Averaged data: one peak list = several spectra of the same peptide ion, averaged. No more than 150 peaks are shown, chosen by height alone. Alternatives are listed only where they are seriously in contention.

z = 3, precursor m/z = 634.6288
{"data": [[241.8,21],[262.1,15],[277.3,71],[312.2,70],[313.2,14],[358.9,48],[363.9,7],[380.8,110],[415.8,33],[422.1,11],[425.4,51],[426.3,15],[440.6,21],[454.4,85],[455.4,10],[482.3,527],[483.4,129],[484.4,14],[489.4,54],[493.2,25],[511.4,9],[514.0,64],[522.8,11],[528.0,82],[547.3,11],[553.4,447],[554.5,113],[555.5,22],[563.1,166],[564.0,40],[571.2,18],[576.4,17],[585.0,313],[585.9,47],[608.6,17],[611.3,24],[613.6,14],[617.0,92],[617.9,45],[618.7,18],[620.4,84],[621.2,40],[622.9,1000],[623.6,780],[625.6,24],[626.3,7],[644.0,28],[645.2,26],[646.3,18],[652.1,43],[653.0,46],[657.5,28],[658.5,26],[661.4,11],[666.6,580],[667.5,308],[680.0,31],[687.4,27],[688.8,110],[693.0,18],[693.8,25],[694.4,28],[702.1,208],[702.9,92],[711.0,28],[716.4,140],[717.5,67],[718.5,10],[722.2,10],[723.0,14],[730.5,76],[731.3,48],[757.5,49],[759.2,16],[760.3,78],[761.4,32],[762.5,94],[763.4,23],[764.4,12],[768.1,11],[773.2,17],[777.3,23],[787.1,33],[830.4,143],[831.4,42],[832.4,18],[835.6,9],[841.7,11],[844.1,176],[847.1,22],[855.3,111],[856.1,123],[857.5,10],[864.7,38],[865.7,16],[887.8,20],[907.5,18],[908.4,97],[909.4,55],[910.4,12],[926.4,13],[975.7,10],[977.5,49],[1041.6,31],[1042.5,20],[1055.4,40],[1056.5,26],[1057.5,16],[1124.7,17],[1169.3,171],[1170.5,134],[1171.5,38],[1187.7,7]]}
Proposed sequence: QSYFHDFFNYAGIHR, 99%
Chemical formula: C90H116N24O23; Share of listed intensity explained: 47%; Organism: Escherichia coli; Order not fixed by the main ion series: Q1-S2, D6-F7, H14-R15
Fragment ions: y2 +HR 312.2; y3 +I 425.4; y4 +G 482.3; y5 +A 553.4; y6 +Y 716.4; y7 +N 830.4; y7 2+ 415.8; y8 +F 977.5; y8 2+ 489.4; y10 2+ +DF 620.4; y11 2+ +H 688.8; y12 2+ +F 762.5; y13 2+ +Y 844.1; b11 2+ 711.0; b6-H2O 760.3; b7-NH3 908.4; b7-H2O 2+ 454.4; b8-H2O 2+ 528.0; b9-H2O 2+ 585.0; b10-H2O 2+ 666.6; b11-H2O 2+ 702.1; b14-H2O 2+ 855.3; y9 2+ or y13 3+ 563.1; y3 M+1 426.3; y4 M+1 483.4; y5 M+1 554.5; y6 M+1 717.5; y7 M+1 831.4; b7-NH3 M+1 909.4

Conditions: The sample is from Escherichia coli. The experiment used CID for fragmentation. MS2 resolution: low (0.5 m/z tolerance).